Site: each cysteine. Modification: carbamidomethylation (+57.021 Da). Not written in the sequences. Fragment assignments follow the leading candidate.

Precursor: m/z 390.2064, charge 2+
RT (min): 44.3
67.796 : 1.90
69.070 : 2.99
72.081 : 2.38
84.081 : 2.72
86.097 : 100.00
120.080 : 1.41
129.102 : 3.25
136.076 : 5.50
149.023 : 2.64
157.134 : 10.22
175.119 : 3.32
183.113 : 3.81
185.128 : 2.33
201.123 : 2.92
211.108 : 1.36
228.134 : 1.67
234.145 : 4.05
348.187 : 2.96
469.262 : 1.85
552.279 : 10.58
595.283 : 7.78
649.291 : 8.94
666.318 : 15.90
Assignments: {"imm K-NH3": 84.08, "imm L/I": 86.10, "imm F": 120.08, "y1-H2O": 129.10, "b2-NH3": 211.11, "b2": 228.13, "y2": 234.15, "y3": 348.19, "y5": 552.28, "y6-NH3": 649.29, "y6": 666.32}
Putative IDs:
1. INGFNSK - 0.99
Modified residues: none | Molecular formula: C34H54N10O11 | Intensity explained: 76% | Cleavages seen: 4 of 6 | From protein: Phosphoenolpyruvate carboxykinase (ATP) (pckA, A5VX32) | Residues: 401-407 | Order taken from the database: G3-F4, S6-K7

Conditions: Source species: Pseudomonas putida KT2440. Digest: trypsin. The data come from LTQ Orbitrap XL.